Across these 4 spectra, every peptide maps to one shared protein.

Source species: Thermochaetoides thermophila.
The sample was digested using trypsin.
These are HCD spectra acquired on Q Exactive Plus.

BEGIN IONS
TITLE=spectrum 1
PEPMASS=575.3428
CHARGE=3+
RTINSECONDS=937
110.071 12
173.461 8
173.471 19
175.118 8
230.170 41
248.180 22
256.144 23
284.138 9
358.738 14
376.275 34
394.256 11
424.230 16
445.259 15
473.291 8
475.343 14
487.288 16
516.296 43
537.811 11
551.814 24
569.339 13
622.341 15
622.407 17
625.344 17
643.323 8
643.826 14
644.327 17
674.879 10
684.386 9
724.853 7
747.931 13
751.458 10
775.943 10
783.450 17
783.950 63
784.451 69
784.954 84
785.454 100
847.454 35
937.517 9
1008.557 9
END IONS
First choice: (tmt)-K(tmt)EAGEEFVK(tmt)
Estimated confidence: very strong
Fragment ions: 230.170 (intact tag), 358.738 (b2^2+), 376.275 (y1), 394.256 (b3^2+), 475.343 (y2), 487.288 (b5^2+), 551.814 (b6^2+), 569.339 (precursor-18^3+), 622.407 (y3), 625.344 (b7^2+), 674.879 (b8^2+), 751.458 (y4), 937.517 (y6), 1008.557 (y7)

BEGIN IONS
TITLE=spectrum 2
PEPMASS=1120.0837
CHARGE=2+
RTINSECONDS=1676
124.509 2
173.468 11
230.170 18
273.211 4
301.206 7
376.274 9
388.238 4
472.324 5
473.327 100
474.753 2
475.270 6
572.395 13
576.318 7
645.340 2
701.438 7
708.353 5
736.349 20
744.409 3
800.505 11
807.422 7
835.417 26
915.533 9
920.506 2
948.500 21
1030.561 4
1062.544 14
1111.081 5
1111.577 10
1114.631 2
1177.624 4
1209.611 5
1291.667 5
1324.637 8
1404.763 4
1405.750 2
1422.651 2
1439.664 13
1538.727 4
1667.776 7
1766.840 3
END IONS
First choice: (tmt)-ASSTC(cam)VLNFDDVEVPK(tmt)
Estimated confidence: very strong
Fragment ions: 230.170 (intact tag), 273.211 (a1), 301.206 (b1), 376.274 (y1), 388.238 (b2), 473.327 (y2), 475.270 (b3), 572.395 (y3), 576.318 (b4), 701.438 (y4), 708.353 (a5), 736.349 (b5), 800.505 (y5), 807.422 (a6), 835.417 (b6), 915.533 (y6), 920.506 (a7), 948.500 (b7), 1030.561 (y7), 1062.544 (b8), 1111.081 (precursor-18^2+), 1111.577 (precursor-17^2+), 1177.624 (y8), 1209.611 (b9), 1291.667 (y9), 1324.637 (b10), 1404.763 (y10), 1439.664 (b11), 1538.727 (b12), 1667.776 (b13), 1766.840 (b14)

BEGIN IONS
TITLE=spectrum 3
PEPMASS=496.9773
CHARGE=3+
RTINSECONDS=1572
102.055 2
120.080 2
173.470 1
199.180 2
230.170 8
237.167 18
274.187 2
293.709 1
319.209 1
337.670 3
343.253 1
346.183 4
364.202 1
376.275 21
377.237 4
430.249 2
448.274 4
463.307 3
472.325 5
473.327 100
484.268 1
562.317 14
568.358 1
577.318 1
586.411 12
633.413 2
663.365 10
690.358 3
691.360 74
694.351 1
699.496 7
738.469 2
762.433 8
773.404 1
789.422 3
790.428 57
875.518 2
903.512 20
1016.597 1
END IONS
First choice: (tmt)-FANEVILPK(tmt)
Estimated confidence: very strong
Fragment ions: 102.055 (E immonium), 120.080 (F immonium), 230.170 (intact tag), 237.167 (y2^2+), 293.709 (y3^2+), 376.275 (y1), 377.237 (b1), 448.274 (b2), 473.327 (y2), 562.317 (b3), 586.411 (y3), 663.365 (a4), 691.360 (b4), 699.496 (y4), 762.433 (a5), 773.404 (b5-17), 790.428 (b5), 875.518 (a6), 903.512 (b6), 1016.597 (b7)

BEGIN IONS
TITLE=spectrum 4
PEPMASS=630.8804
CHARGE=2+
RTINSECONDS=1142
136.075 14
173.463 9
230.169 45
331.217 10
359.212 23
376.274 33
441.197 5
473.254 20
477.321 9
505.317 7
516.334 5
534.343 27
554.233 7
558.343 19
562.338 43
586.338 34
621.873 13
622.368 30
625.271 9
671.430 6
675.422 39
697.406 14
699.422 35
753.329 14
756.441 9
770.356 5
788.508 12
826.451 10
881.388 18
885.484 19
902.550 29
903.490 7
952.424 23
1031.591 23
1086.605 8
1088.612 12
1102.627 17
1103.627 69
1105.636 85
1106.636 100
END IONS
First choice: (tmt)-ENLLGEK(tmt)
Estimated confidence: very strong
Fragment ions: 230.169 (intact tag), 331.217 (a1), 359.212 (b1), 376.274 (y1), 473.254 (b2), 505.317 (y2), 558.343 (a3), 562.338 (y3), 586.338 (b3), 621.873 (precursor-18^2+), 622.368 (precursor-17^2+), 671.430 (a4), 675.422 (y4), 699.422 (b4), 756.441 (b5), 788.508 (y5), 885.484 (b6), 902.550 (y6)

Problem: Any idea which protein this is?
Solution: Short/branched chain specific acyl-CoA dehydrogenase, mitochondrial (CTHT_0037110, G0S7P9, Chaetomium thermophilum).

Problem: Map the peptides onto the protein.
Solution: FANEVILPK (72-80), ASSTCVLNFDDVEVPK (258-273), ENLLGEK (274-280), KEAGEEFVK (359-367).

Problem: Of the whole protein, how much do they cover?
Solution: The covered part amounts to 41 of 436 residues (9%).